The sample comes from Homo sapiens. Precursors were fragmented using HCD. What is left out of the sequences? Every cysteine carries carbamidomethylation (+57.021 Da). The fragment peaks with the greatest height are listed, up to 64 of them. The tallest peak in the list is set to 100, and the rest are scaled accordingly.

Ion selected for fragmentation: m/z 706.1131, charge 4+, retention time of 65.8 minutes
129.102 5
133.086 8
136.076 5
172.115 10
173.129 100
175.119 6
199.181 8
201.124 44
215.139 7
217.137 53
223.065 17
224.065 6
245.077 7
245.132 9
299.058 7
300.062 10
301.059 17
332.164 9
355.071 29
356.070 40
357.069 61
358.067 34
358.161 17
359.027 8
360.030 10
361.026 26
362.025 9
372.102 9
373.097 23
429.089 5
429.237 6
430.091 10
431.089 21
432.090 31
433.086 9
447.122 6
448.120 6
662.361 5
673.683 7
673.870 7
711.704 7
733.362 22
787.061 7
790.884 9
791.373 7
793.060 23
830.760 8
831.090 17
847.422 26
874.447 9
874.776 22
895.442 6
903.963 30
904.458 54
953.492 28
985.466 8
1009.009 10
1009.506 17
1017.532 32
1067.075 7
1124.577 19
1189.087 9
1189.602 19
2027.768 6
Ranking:
1. SIMIEDVQVLLDKENEEMLFNRR (confidence 0.99)
Chemical formula: C121H201N33O40S2
Calculated monoisotopic mass: 2820.4150 Da
Mass error: +2.9 ppm
Explained intensity: 48%
Protein match: Carboxypeptidase A2 (CPA2, P48052)
Organism: Homo sapiens
Precursor neutral mass: 2820.423 Da
Stretches of unproven order: S1-I2, K13-F20, N21-R22
Fragment ions:
173.129 → a2
904.458 → y14²⁺ isotope
201.124 → b2
1017.532 → y16²⁺
903.963 → y14²⁺
953.492 → y15²⁺
847.422 → y13²⁺
793.060 → y19³⁺
874.776 → y21³⁺ isotope
733.362 → y11²⁺
1124.577 → y18²⁺
1009.506 → y16-NH3²⁺ isotope
358.161 → int(IED)
831.090 → y20³⁺ isotope
1009.009 → y16-NH3²⁺
790.884 → y12²⁺
1189.087 → b20²⁺
332.164 → b3
874.447 → y21³⁺
830.760 → y20³⁺
1067.075 → y17²⁺
711.704 → y17³⁺
175.119 → y1
895.442 → y14-NH3²⁺